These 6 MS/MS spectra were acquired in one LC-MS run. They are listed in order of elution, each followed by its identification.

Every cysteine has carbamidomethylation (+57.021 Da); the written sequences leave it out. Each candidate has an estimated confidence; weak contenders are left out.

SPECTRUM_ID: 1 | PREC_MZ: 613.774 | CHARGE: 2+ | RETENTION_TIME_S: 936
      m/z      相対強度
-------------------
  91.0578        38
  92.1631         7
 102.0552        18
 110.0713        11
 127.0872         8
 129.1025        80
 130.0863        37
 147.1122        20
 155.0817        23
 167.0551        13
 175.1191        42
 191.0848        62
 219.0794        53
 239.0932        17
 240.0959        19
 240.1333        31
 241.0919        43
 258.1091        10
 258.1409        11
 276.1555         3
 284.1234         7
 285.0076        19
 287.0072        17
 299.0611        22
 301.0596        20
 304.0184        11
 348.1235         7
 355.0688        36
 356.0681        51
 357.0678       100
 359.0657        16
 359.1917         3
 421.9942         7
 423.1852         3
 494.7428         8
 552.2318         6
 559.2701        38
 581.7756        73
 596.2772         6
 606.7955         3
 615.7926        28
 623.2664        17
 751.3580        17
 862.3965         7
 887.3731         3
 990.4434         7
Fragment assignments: y1 (147.1122); y2 (276.1555); y3 (423.1852); y4 (552.2318); y5 (623.2664); y6 (751.3580); b2 (219.0794); b3 (348.1235); y1-H2O (129.1025); y1-NH3 (130.0863); y2-H2O (258.1409); y3-CH4SO (359.1917); y5-CH4SO (559.2701); y7-NH3 (862.3965); y8-H2O (990.4434); b2-CH4SO (155.0817); b3-CH4SO (284.1234); a2 (191.0848); precursor-CH4SO++ (581.7756); imm(E) (102.0552)
Best candidate: M(ox)AEQKAEM(ox)EK
P(correct): 0.99
Other candidates: none
PTMs: oxidation on M1 and oxidation on M8
Intensity explained: 46%
Bond coverage: 8 of 9
Organism: Leishmania mexicana
Observed mass: 1225.533 Da
Stretches of unproven order: M1-A2

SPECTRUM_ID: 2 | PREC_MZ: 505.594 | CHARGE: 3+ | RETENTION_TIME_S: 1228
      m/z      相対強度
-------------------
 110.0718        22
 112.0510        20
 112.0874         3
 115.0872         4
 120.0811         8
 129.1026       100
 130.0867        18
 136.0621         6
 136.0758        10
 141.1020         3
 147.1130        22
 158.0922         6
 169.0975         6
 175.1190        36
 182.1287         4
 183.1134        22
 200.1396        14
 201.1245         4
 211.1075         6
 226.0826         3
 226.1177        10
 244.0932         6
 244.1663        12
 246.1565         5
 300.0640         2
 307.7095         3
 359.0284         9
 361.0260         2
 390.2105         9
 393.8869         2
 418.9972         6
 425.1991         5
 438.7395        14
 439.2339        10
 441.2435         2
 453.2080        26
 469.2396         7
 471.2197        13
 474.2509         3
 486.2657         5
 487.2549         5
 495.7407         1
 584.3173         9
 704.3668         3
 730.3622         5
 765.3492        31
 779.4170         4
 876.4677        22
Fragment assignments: y1 (147.1130); y7 (779.4170); y7++ (390.2105); y8 (876.4677); y8++ (438.7395); y9++ (474.2509); b4 (471.2197); y1-H2O (129.1026); y1-NH3 (130.0867); b2-NH3 (211.1075); b4-H2O (453.2080); a2 (200.1396); imm(H) (110.0718)
Best candidate: QVENPAPSGHTHLK
P(correct): 0.90
Other candidates: none
PTMs: none
Intensity explained: 50%
Bond coverage: 5 of 13
Organism: Leishmania mexicana
Observed mass: 1513.760 Da
Stretches of unproven order: Q1-N4, S8-L13

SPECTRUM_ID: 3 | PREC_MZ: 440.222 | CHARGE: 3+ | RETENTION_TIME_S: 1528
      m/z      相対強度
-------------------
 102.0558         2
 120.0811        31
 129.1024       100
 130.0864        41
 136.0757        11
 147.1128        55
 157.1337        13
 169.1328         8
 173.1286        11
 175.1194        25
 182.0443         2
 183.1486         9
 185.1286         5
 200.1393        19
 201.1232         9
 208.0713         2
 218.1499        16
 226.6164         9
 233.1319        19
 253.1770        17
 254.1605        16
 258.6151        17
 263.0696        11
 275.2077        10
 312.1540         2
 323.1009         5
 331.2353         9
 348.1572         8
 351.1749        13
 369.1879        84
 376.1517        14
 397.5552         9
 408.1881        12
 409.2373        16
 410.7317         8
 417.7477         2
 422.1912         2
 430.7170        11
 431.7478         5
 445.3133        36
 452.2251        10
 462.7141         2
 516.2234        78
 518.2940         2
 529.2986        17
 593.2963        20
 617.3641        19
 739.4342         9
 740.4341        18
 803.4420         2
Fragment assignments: y1 (147.1128); y2 (218.1499); y3 (331.2353); y5 (593.2963); b2 (254.1605); b3 (369.1879); b4 (516.2234); b4++ (258.6151); y1-H2O (129.1024); y1-NH3 (130.0864); y2-H2O (200.1393); y2-NH3 (201.1232); y5-CH4SO (529.2986); y7-CH4SO (739.4342); b3-H2O (351.1749); b4-CH4SO (452.2251); internal LA-CO (157.1337); internal LA (185.1286); internal DM(ox) (263.0696); internal LM(ox)D (376.1517)
Best candidate: RPDM(ox)PLM(ox)DLAK
P(correct): 0.99
Other candidates: none
PTMs: oxidation on M4 and oxidation on M7
Intensity explained: 64%
Bond coverage: 7 of 10
Organism: Leishmania mexicana
Observed mass: 1317.644 Da
Stretches of unproven order: R1-P2, P5-L6, M7-D8

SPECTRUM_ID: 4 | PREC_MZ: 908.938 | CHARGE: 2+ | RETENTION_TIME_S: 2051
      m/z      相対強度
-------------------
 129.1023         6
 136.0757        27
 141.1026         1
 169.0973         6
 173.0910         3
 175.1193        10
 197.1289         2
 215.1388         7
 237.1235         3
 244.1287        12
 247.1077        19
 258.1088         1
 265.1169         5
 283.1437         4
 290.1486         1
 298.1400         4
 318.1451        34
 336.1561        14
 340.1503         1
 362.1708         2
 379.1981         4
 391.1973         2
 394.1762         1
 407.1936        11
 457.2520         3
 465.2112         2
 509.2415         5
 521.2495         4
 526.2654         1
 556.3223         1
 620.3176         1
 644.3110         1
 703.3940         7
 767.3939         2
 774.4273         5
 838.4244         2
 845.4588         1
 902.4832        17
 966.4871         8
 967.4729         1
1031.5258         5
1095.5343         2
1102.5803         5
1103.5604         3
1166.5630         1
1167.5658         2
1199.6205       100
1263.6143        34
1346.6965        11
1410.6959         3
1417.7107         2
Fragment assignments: y1 (175.1193); y4 (521.2495); y5 (620.3176); y6 (767.3939); y7 (838.4244); y9 (966.4871); y10 (1095.5343); y11 (1166.5630); y12 (1263.6143); y13 (1410.6959); b2 (265.1169); b3 (336.1561); b4 (407.1936); y4-CH4SO (457.2520); y5-CH4SO (556.3223); y6-CH4SO (703.3940); y7-CH4SO (774.4273); y8-CH4SO (845.4588); y9-CH4SO (902.4832); y10-CH4SO (1031.5258); y12-CH4SO (1199.6205); y13-CH4SO (1346.6965); b2-H2O (247.1077); b3-H2O (318.1451); a2 (237.1235); a4 (379.1981); internal PA-CO (141.1026); internal PA (169.0973); internal TA (173.0910); internal TAA (244.1287); internal AEG (258.1088); internal AAF (290.1486); internal PAE (298.1400); internal TAAF (391.1973); imm(Y) (136.0757)
Best candidate: YTAAFPAEGAAFVAQM(ox)R
P(correct): 0.99
Other candidates: none
PTMs: oxidation on M16
Intensity explained: 89%
Bond coverage: 12 of 16
Organism: Leishmania mexicana
Observed mass: 1815.861 Da
Stretches of unproven order: Y1-T2, G9-A10, A14-M16

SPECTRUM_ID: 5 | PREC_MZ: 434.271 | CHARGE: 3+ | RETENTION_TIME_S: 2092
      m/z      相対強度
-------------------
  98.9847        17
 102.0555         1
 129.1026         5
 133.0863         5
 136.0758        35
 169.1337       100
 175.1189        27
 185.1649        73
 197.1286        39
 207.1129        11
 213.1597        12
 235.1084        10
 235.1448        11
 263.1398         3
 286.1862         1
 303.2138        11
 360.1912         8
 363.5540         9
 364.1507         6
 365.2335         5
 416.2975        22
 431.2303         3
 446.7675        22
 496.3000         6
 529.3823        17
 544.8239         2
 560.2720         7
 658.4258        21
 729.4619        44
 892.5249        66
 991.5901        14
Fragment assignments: y1 (175.1189); y2 (303.2138); y3 (416.2975); y4 (529.3823); y5 (658.4258); y6 (729.4619); y6++ (365.2335); y7 (892.5249); y7++ (446.7675); y8 (991.5901); y8++ (496.3000); y9++ (544.8239); y9+++ (363.5540); b2 (213.1597); y2-NH3 (286.1862); a2 (185.1649); internal VP-CO (169.1337); internal VP (197.1286); internal YA-CO (207.1129); internal YA (235.1084); internal VY-CO (235.1448); internal VY (263.1398); internal PVY (360.1912); internal YAE (364.1507); internal PVYA (431.2303); internal PVYAE (560.2720); imm(E) (102.0555); imm(Y) (136.0758)
Best candidate: LVPVYAEILKR
P(correct): 0.99
Other candidates: none
PTMs: none
Intensity explained: 96%
Bond coverage: 9 of 10
Organism: Leishmania mexicana
Observed mass: 1299.791 Da
Stretches of unproven order: L1-V2

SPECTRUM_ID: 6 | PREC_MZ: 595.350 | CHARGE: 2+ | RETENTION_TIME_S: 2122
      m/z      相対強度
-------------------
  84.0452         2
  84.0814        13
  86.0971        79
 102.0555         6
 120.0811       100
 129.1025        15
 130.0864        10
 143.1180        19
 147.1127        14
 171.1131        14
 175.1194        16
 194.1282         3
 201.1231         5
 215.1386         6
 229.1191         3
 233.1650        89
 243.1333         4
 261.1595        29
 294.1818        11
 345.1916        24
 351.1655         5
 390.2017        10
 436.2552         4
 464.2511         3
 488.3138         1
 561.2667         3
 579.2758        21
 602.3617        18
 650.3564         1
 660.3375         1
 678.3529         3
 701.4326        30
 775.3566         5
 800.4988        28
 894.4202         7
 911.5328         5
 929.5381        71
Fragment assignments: y1 (175.1194); y4 (488.3138); y5 (602.3617); y6 (701.4326); y7 (800.4988); y8 (929.5381); b2 (261.1595); b3 (390.2017); y8-H2O (911.5328); a2 (233.1650); internal EV-CO (201.1231); internal TL (215.1386); internal EV (229.1191); internal IE (243.1333); imm(E-H2O) (84.0452); imm(L/I) (86.0971); imm(E) (102.0555); imm(F) (120.0811)
Best candidate: FIEVVNTLVR
P(correct): 0.99
Other candidates: none
PTMs: none
Intensity explained: 74%
Bond coverage: 6 of 9
Organism: Leishmania mexicana
Observed mass: 1188.685 Da
Stretches of unproven order: F1-I2, T7-V9

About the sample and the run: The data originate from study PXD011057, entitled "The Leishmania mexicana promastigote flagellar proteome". Material from Leishmania mexicana MHOM/GT/2001/U1103 was analysed. Calcium shock and shearing, sucrose gradient centrifugation, 1% octylglucoside soluble/insoluble split; SDS-PAGE lanes cut into eight gel slices, TCEP/iodoacetamide, PNGase F deglycosylation, trypsin digestion, C18 desalting; Ultimate 3000 RSLCnano coupled to Q Exactive Orbitrap. The sample: run type: fraction series; time: promastigote stage; material: deflagellated cell bodies; extract: detergent-soluble (1% octylglucoside supernatant); fraction: gel slice 3. Peptides were generated by digestion with trypsin. The mass spectrometer used for acquisition was Q Exactive.